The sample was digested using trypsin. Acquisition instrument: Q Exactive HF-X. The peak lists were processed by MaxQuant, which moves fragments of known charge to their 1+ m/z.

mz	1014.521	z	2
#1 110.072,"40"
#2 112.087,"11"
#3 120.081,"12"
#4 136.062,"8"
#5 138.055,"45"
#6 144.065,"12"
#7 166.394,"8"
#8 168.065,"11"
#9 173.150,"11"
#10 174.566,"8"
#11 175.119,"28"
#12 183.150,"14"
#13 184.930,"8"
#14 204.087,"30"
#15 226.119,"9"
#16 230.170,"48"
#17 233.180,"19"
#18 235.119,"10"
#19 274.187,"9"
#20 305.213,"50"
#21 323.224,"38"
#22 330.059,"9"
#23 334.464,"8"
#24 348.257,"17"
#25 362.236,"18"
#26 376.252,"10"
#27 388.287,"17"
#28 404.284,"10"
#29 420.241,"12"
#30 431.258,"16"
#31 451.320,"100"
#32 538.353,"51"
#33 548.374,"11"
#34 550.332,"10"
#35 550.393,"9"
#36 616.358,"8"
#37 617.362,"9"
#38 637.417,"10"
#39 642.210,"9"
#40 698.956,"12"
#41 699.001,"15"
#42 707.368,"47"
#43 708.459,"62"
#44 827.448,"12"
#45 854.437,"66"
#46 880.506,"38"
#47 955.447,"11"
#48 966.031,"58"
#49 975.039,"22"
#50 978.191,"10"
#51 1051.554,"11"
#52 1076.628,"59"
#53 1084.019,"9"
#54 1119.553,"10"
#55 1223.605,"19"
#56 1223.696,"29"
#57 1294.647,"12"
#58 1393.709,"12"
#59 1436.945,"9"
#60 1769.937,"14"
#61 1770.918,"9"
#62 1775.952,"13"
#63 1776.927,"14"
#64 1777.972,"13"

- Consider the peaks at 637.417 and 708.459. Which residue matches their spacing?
  They sit 71.042 apart, and that matches alanine (A) (residue mass 71.037).

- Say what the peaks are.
  451.32 y1 +K[TMTpro]; 538.35 y2 +S; 637.42 y3 +V; 708.46 y4 +A; 880.51 y6 +GD; 1076.63 y8 +PV; 1223.70 y9 +F; 362.24 b1 +[TMTpro]-G; 431.26 b2-H3PO4; 707.37 b4-H3PO4; 854.44 b5-H3PO4; 120.08 imm F; 305.21 intact tag

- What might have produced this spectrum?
  [TMTpro]-GS[Phospho]FEFPVGDAVSK[TMTpro] (0.99)

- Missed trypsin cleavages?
  No site was missed.

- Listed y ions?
  y1, y2, y3, y4, y6, y8 and y9.